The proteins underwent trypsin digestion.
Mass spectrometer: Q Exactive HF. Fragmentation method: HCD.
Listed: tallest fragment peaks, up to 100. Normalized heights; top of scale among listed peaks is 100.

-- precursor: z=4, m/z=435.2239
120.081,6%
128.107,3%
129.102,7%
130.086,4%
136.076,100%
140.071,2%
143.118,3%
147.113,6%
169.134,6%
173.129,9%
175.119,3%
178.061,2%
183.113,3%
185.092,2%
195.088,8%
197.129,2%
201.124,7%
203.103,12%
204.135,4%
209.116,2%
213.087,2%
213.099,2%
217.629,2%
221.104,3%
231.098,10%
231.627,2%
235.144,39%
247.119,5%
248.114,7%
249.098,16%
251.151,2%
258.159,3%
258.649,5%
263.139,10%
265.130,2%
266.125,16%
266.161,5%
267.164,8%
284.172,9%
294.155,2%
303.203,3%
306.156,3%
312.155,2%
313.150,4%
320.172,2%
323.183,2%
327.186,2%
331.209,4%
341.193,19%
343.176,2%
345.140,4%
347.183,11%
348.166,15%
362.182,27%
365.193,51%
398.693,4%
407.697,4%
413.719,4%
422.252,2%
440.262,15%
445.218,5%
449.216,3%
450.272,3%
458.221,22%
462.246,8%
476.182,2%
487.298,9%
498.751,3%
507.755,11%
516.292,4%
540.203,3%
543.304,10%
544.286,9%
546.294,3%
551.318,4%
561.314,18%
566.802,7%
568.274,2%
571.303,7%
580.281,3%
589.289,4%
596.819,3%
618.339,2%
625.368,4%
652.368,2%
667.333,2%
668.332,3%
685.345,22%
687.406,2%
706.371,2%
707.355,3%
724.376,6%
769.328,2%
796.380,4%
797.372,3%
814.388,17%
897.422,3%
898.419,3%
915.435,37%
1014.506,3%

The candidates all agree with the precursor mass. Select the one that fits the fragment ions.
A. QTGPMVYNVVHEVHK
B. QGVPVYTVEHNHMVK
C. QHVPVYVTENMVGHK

QHVPVYVTENMVGHK, candidate C.

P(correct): 0.99
Fragment assignments:
136.076  imm(Y)
365.193  b_3
235.144  internal-VY-CO
915.435  y_8
458.221  y_8 2+
685.345  y_6
341.193  y_3
561.314  b_5
814.388  y_7
266.125  b_2
249.098  b_2-NH3
440.262  y_4
348.166  b_3-NH3
203.103  internal-TE-CO
347.183  b_3-H2O
507.755  y_9 2+
231.098  internal-TE
543.304  b_5-H2O
263.139  internal-VY
284.172  y_2
173.129  internal-VT-CO
544.286  b_5-NH3
462.246  b_4
195.088  internal-GH
248.114  b_2-H2O
201.124  internal-VT
571.303  y_5
129.102  y_1-H2O
169.134  internal-VP-CO
147.113  y_1
724.376  b_6
266.161  y_2-H2O
445.218  b_4-NH3
345.140  internal-TEN
130.086  y_1-NH3
589.289  y_10 2+
407.697  y_7 2+
398.693  y_7-H2O 2+
898.419  y_8-H2O iso1
449.216  y_8-H2O 2+
580.281  y_10-H2O 2+
897.422  y_8-H2O
183.113  internal-VT-H2O
1014.506  y_9
498.751  y_9-H2O 2+
707.355  b_6-NH3
294.155  internal-VGH
231.627  b_4 2+
343.176  y_6 2+
706.371  b_6-H2O
323.183  y_3-H2O
197.129  internal-VP
476.182  internal-TENM
422.252  y_4-H2O
213.087  internal-TE-H2O
Likely interfering peptide: GEHSEITTFVGK (3+, m/z 435.55): y_2 204.135, y_3 303.203, y_4 450.272, b_5 540.203, y_5 551.318, y_6 652.368